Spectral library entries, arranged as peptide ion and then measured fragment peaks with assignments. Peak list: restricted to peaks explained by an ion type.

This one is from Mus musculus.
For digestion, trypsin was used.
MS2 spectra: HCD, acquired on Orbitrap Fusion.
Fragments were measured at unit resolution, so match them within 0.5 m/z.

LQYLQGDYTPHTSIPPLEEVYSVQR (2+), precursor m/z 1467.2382
1517.83; 2 "y13 iso1"
1516.77; 5 "y13"
1504.73; 3 "b13"
1317.67; 57 "y11 iso1"
1316.71; 100 "y11"
1219.66; 10 "y10"
1144.76; 23 "y20^2"
1083.50; 5 "b9 iso1"
1082.64; 11 "b9"
881.51; 6 "y7 iso1"
880.57; 10 "y7"
818.44; 5 "b7"
800.45; 4 "b7-H2O"
790.47; 3 "a7"
751.46; 9 "y6"
706.45; 10 "y12-H2O^2"
652.38; 5 "y5"
518.24; 4 "b4"
489.21; 6 "y4"
472.33; 3 "y4-NH3"
405.25; 12 "b3"
303.27; 4 "y2"
242.15; 16 "b2"
175.14; 12 "y1"
136.06; 3 "immonium Y"
Certainty: near certain